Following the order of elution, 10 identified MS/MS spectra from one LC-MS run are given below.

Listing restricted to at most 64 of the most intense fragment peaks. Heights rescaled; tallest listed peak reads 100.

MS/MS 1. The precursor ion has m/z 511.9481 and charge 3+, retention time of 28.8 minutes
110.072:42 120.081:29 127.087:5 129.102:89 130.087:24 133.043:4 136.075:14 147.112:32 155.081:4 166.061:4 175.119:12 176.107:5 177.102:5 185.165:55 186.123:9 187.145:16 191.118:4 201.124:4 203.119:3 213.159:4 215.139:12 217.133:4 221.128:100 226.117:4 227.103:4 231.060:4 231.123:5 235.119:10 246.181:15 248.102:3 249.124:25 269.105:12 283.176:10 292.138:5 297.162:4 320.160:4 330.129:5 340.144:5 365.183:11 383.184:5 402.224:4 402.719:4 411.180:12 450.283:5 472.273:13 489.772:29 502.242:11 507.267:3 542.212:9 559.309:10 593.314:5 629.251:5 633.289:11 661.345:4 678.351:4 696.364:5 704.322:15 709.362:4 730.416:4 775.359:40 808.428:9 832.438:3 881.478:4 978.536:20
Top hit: LVDDLPGKHSPEVK, probability 0.99
Protein match: glutamate dehydrogenase [NAD(P)(+)] (DPMN_024306, A0A9D4LPJ0)
Peak assignments:
y1-H2O: 129.102
a2: 185.165
Imm-H: 110.072
y1: 147.112
y9²⁺: 489.772
y1-NH3: 130.087
y9: 978.536
y2: 246.181
y4: 472.273
internal PGK: 283.176
y5: 559.309
internal VDD: 330.129
y6: 696.364
y12²⁺: 661.345
b2: 213.159
y6-H2O: 678.351
y8: 881.478
internal PGKHS: 507.267

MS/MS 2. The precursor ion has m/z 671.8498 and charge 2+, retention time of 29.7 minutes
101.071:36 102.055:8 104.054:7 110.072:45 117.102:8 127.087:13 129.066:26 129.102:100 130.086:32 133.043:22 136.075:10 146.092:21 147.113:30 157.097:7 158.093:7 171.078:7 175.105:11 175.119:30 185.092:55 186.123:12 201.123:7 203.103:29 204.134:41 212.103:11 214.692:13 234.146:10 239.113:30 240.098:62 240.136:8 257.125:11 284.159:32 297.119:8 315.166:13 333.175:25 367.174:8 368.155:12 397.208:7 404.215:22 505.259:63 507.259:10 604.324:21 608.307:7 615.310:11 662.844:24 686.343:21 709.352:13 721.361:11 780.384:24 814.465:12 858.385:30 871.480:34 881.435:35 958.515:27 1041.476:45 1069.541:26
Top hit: QQQSGPLVTAEGK, probability 0.99
Protein match: FHA domain-containing protein (DPMN_065973, A0A9D3YWY0)
Peak assignments:
y1-H2O: 129.102
y5: 505.259
b2-NH3: 240.098
y2: 204.134
a1: 101.071
y9: 871.480
y1-NH3: 130.086
y1: 147.113
b2-H2O: 239.113
y10: 958.515
y11-NH3: 1069.541
y3: 333.175
p-H2O²⁺: 662.844
y4: 404.215
y6: 604.324
y3-H2O: 315.166
b3-NH3: 368.155
y8: 814.465
y2-H2O: 186.123
b7-H2O: 721.361
b2: 257.125
Imm-E: 102.055
b3-H2O: 367.174
internal VT: 201.123
Likely co-fragmented peptide: TTVC[Carbamidomethyl]TATTC[Carbamidomethyl]ISK, charge 2, m/z 671.82; its peaks: b2 203.103, y2 234.146, y4 507.259, y5 608.307, y6 709.352, y7 780.384, y8 881.435

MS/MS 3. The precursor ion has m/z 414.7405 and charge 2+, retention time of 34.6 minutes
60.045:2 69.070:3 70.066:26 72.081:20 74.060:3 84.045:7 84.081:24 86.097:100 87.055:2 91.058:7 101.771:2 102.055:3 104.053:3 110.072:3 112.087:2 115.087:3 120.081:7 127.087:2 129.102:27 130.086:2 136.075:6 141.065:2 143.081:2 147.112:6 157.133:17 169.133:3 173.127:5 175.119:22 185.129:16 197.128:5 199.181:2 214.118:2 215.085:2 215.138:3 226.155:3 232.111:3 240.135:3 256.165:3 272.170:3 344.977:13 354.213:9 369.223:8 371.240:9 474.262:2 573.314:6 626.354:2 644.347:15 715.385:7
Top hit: IAAAMPVR, probability 0.95
Protein match: SKI-interacting protein SKIP SNW domain-containing protein (DPMN_096645, A0A9D4L9K2)
Peak assignments:
Imm-L/I: 86.097
Imm-P: 70.066
y1: 175.119
Imm-V: 72.081
a2: 157.133
b2: 185.129
y6: 644.347
y3-NH3: 354.213
y3: 371.240
y7: 715.385
y5: 573.314
internal PV: 197.128
internal PV-CO: 169.133
Imm-M: 104.053
b3: 256.165
internal AA-CO: 115.087
Imm-R-NH3: 112.087
internal AAA: 214.118
internal AA: 143.081

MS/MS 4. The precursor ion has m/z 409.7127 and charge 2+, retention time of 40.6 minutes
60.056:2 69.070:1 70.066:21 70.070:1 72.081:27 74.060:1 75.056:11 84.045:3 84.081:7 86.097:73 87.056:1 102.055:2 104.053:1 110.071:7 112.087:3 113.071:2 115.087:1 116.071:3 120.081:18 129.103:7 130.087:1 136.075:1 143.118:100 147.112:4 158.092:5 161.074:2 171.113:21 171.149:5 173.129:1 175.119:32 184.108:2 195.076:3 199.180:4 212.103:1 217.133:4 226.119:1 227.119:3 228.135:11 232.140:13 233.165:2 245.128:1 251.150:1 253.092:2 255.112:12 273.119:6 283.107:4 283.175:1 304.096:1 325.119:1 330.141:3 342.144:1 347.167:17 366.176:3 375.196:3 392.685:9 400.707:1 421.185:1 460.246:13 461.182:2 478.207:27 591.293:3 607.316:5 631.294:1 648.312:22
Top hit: GIGIGMDR, probability 0.99
Protein match: Pyruvate kinase (DPMN_181123, A0A9D4I507)
Peak assignments:
a2: 143.118
Imm-L/I: 86.097
y1: 175.119
y4: 478.207
y6: 648.312
b2: 171.113
b3: 228.135
y2-NH3: 273.119
y1-NH3: 158.092
y5: 591.293
Imm-R-NH3: 112.087
y4-NH3: 461.182
Imm-M: 104.053
y3: 421.185
internal GMD: 304.096
y6-NH3: 631.294
p-H2O²⁺: 400.707

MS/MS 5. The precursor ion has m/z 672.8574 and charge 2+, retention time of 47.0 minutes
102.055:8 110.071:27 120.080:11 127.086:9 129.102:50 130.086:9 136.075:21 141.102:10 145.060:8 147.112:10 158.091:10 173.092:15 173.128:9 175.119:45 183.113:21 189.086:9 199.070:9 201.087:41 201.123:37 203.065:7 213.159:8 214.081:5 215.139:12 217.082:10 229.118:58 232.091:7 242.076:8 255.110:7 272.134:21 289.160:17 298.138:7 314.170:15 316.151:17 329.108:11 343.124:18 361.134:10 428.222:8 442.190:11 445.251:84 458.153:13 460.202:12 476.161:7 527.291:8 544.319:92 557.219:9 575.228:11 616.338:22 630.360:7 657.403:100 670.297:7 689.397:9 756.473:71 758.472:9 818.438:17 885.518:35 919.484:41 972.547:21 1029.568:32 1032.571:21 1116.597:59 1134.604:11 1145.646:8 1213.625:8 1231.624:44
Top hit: IDSGSEVIVGVNR, probability 0.99
Protein match: methylmalonyl-CoA mutase (DPMN_058799, A0A9D4C2V9)
Peak assignments:
y6: 657.403
y5: 544.319
y4: 445.251
y7: 756.473
y11: 1116.597
b2: 229.118
y1: 175.119
y12: 1231.624
a2: 201.123
y8: 885.518
y10: 1029.568
y9: 972.547
y2-NH3: 272.134
y2: 289.160
b3: 316.151
b5: 460.202
b5-H2O: 442.190
internal SGSE: 361.134
y1-NH3: 158.091
internal SE: 217.082
internal SE-H2O: 199.070
internal SE-CO: 189.086
y5-NH3: 527.291
y4-NH3: 428.222
internal SG: 145.060
Imm-E: 102.055
y12-H2O: 1213.625
internal VI: 213.159
b3-H2O: 298.138
internal SGS: 232.091
internal DS: 203.065
b7-H2O: 670.297
internal SGS-H2O: 214.081

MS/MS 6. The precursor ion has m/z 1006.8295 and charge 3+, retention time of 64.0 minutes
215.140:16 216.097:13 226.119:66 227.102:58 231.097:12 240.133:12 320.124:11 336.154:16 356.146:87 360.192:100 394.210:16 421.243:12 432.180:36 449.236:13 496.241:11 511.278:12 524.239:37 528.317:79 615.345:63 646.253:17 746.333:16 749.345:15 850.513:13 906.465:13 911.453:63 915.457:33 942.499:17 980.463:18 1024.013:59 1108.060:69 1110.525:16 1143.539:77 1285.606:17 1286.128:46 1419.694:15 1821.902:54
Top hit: LTYAPEEPAPQPSAETSKDFMISPGNIK, probability 0.90
Protein match: Arrestin C-terminal-like domain-containing protein (DPMN_134151, A0A9D4FWQ1)
Peak assignments:
b3-H2O: 360.192
internal PEE: 356.146
y5: 528.317
y21²⁺: 1108.060
internal PQ: 226.119
y6: 615.345
y17²⁺: 911.453
y19²⁺: 1024.013
internal PE: 227.102
y17: 1821.902
y24²⁺: 1285.606
internal PAPQ: 394.210
b2: 215.140
internal TYA: 336.154
b4: 449.236
y5-NH3: 511.278
internal ET: 231.097
a4: 421.243

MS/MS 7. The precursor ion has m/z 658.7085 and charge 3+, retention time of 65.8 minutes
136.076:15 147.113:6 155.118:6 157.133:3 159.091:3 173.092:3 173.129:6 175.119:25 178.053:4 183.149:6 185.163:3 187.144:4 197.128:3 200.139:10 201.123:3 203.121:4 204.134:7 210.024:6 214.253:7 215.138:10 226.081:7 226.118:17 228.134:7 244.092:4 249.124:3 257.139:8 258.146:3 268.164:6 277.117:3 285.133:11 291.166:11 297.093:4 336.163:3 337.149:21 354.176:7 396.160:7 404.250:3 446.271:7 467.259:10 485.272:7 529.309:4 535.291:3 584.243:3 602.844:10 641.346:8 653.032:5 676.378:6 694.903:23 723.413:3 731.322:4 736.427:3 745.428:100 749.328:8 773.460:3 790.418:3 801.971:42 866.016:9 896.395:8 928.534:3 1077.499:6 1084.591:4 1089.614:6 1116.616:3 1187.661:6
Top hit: ENKITAIASTIRFPGSLR, probability 0.90
Protein match: Uncharacterized protein (DPMN_001921, A0A9D4RQR9)
Peak assignments:
y14²⁺: 745.428
y15²⁺: 801.971
y1: 175.119
y13²⁺: 694.903
y11²⁺: 602.844
internal IT: 215.138
b4-H2O: 467.259
y16²⁺: 866.016
b4: 485.272
b3-H2O: 354.176
b2-H2O: 226.081
y11-NH3: 1187.661
internal SL-CO: 173.129
y6: 676.378
p-NH3³⁺: 653.032
b2: 244.092
internal IT-CO: 187.144
y5: 529.309
internal IT-H2O: 197.128
y10-NH3: 1116.616
y14-H2O²⁺: 736.427
b13²⁺: 723.413
internal TA: 173.092
internal GSL: 258.146
internal SL: 201.123
y8-NH3: 928.534

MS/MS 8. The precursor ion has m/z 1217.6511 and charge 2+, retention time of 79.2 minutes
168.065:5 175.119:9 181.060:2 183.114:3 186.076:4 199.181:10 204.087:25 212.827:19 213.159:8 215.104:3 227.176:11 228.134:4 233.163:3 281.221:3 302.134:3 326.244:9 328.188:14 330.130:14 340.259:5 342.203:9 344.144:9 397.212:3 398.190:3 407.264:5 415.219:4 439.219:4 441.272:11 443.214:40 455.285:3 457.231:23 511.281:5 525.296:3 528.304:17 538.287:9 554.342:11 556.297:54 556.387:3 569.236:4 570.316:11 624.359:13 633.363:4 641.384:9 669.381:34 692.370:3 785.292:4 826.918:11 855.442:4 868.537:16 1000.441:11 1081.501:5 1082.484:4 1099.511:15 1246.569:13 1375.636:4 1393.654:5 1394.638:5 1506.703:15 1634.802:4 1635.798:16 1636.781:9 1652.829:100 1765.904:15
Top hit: LLDDVLLPNNNETDSKVFFLK, probability 0.90
Protein match: 14-3-3 domain-containing protein (DPMN_062437, A0A9D4C8W1)
Peak assignments:
y14: 1652.829
b5: 556.297
internal LDDV: 443.214
b6: 669.381
b4: 457.231
a5: 528.304
y7: 868.537
b15-H2O: 1635.798
y15: 1765.904
internal DVL: 328.188
internal DDV: 330.130
b2: 227.176
y14²⁺: 826.918
y4: 554.342
internal DVLL: 441.272
a2: 199.181
internal VLL: 326.244
b5-H2O: 538.287
b3: 342.203
a6: 641.384
b15-NH3: 1636.781
internal LDD: 344.144
internal VL: 213.159
y3: 407.264
y14-H2O: 1634.802
b4-H2O: 439.219
internal DV: 215.104

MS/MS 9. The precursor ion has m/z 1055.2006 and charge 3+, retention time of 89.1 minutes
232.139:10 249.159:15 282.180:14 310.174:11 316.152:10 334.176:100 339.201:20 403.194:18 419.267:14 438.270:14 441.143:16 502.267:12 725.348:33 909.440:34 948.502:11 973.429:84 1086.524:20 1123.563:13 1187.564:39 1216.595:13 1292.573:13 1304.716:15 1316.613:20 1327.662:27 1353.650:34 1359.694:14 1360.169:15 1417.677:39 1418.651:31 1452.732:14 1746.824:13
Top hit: LGYISVVDTLKDITEVTETITM[Oxidation]GDDKYK, probability 0.90
Protein match: Ankyrin (DPMN_032706, A0A9D4RKC4)
Peak assignments:
b3: 334.176
y8: 973.429
y12: 1417.677
y10: 1187.564
y12-CH4SO: 1353.650
y6: 725.348
y11: 1316.613
y9: 1086.524
b12: 1304.716
y3: 438.270
y13-CH4SO: 1452.732
y10-CH4SO: 1123.563
y21²⁺: 1216.595
y15: 1746.824
b9: 948.502
y2: 310.174
internal VDT: 316.152

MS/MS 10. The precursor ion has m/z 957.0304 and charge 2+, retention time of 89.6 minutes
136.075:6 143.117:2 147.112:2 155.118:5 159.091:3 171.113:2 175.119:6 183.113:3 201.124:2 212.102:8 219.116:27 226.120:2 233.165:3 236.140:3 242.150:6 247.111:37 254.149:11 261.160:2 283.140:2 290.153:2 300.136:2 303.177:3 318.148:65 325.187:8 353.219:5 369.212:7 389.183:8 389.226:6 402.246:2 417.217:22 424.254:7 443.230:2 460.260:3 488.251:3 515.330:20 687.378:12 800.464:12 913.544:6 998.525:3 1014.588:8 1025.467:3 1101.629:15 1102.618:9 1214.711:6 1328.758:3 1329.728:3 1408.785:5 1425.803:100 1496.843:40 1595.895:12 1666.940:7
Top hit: M[Oxidation]VAVAPNLSTLIGDLVGAR, probability 0.99
Peak assignments:
y14: 1425.803
b3: 318.148
y15: 1496.843
b2: 247.111
a2: 219.116
b4: 417.217
y5: 515.330
y11: 1101.629
y7: 687.378
y8: 800.464
b3-CH4SO: 254.149
y10: 1014.588
internal PNL: 325.187
internal PN: 212.102
b5-CH4SO: 424.254
y17: 1666.940
y1: 175.119
y12: 1214.711
y9: 913.544
internal AVA: 242.150
b4-CH4SO: 353.219
y14-NH3: 1408.785
b2-CH4SO: 183.113
b5: 488.251
y13: 1328.758
y3: 303.177
a5: 460.260
b3-H2O: 300.136
y4: 402.246
internal VA: 171.113
a3: 290.153
internal LS: 201.124
internal APN: 283.140
internal VA-CO: 143.117

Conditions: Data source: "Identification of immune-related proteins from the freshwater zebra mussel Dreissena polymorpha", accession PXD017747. The biological source of the sample is Dreissena polymorpha. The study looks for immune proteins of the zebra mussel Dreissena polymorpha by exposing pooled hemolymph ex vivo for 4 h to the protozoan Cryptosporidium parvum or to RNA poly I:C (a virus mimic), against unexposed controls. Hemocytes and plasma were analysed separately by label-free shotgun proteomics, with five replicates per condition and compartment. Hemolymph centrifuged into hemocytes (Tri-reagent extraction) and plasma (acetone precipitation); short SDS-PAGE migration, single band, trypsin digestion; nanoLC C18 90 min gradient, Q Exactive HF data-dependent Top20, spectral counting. Enzyme used for proteolysis: trypsin. Spectrometer: Q Exactive HF.